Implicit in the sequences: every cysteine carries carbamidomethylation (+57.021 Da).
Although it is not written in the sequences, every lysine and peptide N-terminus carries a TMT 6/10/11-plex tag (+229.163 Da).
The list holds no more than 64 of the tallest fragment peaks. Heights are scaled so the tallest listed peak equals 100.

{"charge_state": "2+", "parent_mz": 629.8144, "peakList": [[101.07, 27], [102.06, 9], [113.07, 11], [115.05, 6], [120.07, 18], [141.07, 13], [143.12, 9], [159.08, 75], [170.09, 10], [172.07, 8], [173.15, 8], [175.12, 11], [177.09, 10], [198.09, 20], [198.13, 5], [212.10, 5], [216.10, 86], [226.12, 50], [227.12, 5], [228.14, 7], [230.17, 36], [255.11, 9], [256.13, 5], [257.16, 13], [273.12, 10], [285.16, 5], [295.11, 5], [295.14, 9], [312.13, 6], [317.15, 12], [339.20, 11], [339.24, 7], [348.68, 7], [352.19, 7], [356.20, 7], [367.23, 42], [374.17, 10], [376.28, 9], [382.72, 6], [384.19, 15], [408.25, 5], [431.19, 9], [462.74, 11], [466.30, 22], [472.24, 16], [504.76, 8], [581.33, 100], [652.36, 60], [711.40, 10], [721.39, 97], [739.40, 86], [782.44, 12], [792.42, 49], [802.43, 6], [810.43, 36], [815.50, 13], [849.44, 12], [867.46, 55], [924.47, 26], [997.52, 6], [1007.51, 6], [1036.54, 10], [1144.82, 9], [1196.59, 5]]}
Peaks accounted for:
120.07  y1
177.09  y2
367.23  b1
466.30  b2
581.33  b3
652.36  b4
739.40  b5
810.43  b6
867.46  b7
924.47  b8
462.74  b8²⁺
102.06  y1-H2O
159.08  y2-H2O
216.10  y3-H2O
317.15  y4-H2O
374.17  y5-H2O
431.19  y6-H2O
721.39  b5-H2O
792.42  b6-H2O
849.44  b7-H2O
1007.51  b9-H2O
339.24  a1
711.40  a5
782.44  a6
115.05  GG internal
273.12  SAGG internal
230.17  whole tag
Ranked matches:
1. HVDASAGGTGGT	99%
Modifications: only the fixed ones
Chemical formula: C48[13C]4H84N15[15N]O20
Monoisotopic mass: 1257.6152 Da
Bond coverage: 10 of 11
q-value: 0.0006
Protein match: Hypothetical membrane spanning protein (H16_A1672, Q0KB20)
Position in protein: 163-174
Protein's organism: Cupriavidus necator

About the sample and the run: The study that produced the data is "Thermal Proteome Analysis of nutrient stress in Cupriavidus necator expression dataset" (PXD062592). Organism of origin: Cupriavidus necator H16. Digestion of the proteins employed trypsin. Source instrument: Q Exactive. Where isotope peaks gave a fragment's charge, it was converted to its singly charged m/z.